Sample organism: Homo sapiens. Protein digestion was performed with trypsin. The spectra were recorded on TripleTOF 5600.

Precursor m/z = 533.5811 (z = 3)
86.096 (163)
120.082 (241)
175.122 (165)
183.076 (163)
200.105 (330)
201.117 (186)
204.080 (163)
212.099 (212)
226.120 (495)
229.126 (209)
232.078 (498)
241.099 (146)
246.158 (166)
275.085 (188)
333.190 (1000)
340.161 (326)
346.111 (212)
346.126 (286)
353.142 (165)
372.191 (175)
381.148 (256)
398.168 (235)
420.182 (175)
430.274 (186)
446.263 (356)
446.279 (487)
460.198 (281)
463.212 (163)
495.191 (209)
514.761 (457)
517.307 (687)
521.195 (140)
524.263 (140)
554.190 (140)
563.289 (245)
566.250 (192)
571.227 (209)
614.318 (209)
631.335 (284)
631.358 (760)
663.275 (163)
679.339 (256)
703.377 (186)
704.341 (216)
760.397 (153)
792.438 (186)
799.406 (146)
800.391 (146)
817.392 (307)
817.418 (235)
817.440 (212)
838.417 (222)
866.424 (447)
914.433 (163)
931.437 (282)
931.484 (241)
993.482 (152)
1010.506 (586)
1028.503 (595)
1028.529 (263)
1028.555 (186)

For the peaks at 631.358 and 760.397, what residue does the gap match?
The two peaks differ by 129.039; this matches glutamate (E), residue mass 129.043.

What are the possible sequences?
* AC(cam)NPQPNGENAISAR 99%

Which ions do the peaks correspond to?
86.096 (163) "Imm-L/I"
120.082 (241) "none"
175.122 (165) "y1"
183.076 (163) "none"
200.105 (330) "none"
201.117 (186) "none"
204.080 (163) "a2"
212.099 (212) "none"
226.120 (495) "internal PQ"
229.126 (209) "y2-NH3"
232.078 (498) "b2"
241.099 (146) "none"
246.158 (166) "y2"
275.085 (188) "none"
333.190 (1000) "y3"
340.161 (326) "internal NPQ"
346.111 (212) "none"
346.126 (286) "none"
353.142 (165) "none"
372.191 (175) "y7-NH3++"
381.148 (256) "none"
398.168 (235) "internal PNGE"
420.182 (175) "none"
430.274 (186) "none"
446.263 (356) "none"
446.279 (487) "y4"
460.198 (281) "none"
463.212 (163) "none"
495.191 (209) "none"
514.761 (457) "y10++"
517.307 (687) "y5"
521.195 (140) "none"
524.263 (140) "none"
554.190 (140) "none"
563.289 (245) "none"
566.250 (192) "none"
571.227 (209) "b5"
614.318 (209) "y6-NH3"
631.335 (284) "none"
631.358 (760) "y6"
663.275 (163) "none"
679.339 (256) "none"
703.377 (186) "none"
704.341 (216) "none"
760.397 (153) "y7"
792.438 (186) "none"
799.406 (146) "y8-H2O"
800.391 (146) "y8-NH3"
817.392 (307) "none"
817.418 (235) "y8"
817.440 (212) "none"
838.417 (222) "none"
866.424 (447) "none"
914.433 (163) "y9-NH3"
931.437 (282) "none"
931.484 (241) "none"
993.482 (152) "none"
1010.506 (586) "y10-H2O"
1028.503 (595) "y10"
1028.529 (263) "none"
1028.555 (186) "none"

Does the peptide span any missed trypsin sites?
No missed cleavages.

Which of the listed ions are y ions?
y1, y2, y3, y4, y5, y6, y7, y8 and y10.